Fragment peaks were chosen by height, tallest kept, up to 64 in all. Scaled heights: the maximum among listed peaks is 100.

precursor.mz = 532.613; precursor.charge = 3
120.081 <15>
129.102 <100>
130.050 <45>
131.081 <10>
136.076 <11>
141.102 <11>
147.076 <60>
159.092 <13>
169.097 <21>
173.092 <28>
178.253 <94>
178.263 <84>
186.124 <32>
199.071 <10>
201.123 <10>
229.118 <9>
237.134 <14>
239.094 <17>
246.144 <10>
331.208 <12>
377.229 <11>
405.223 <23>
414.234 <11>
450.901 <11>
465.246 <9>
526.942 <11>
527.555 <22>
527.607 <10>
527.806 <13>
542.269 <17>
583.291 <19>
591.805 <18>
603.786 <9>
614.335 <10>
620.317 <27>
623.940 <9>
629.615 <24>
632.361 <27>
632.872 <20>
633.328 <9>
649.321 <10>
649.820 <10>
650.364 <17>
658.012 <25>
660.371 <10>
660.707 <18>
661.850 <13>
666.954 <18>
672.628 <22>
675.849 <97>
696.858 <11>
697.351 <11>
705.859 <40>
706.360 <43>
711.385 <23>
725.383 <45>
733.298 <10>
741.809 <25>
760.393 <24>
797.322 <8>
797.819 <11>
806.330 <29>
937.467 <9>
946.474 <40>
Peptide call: GKIDVHWTRAGEVQ
ID confidence: 99%
Runners-up: none close
Mods: none
Monoisotopic mass: 1594.8216 Da
Intensity explained: 44%
Bond coverage: 8 of 13
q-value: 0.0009
Protein: Zinc-alpha-2-glycoprotein (AZGP1, P25311)
Protein positions: 233-246
Taxon: Homo sapiens
Observed mass: 1594.817 Da
Stretches of unproven order: G1-K2, T8-E12
Labelled peaks: 675.849 b12 2+ | 147.076 y1 | 725.383 b13 2+ | 130.050 y1-NH3 | 706.360 y12 2+ isotope | 705.859 y12 2+ | 946.474 y8 | 186.124 b2 | 760.393 y7 | 169.097 b2-NH3 | 583.291 y10-NH3 2+ | 591.805 y10 2+ | 650.364 b6 | 542.269 y9 2+ | 237.134 internal VH | 159.092 imm. W | 141.102 b3-H2O 2+ | 414.234 b4 | 526.942 precursor-NH3 3+ | 696.858 y12-H2O 2+ | 697.351 y12-NH3 2+ | 246.144 y2 | 649.820 y11 2+ isotope | 649.321 y11 2+ | 465.246 internal IDVH | 229.118 y2-NH3

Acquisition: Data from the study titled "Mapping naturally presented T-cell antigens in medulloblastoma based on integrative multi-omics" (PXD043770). Sampled organism(s): Homo sapiens. The sample: material: brain tumor tissue; clinical group: medulloblastoma; extract: HLA class II immunoprecipitation (Tü39 and L243). Keep in mind that nobody digested this sample with a protease before measuring it. The spectra come from Orbitrap Fusion Lumos, and fragmentation was by HCD.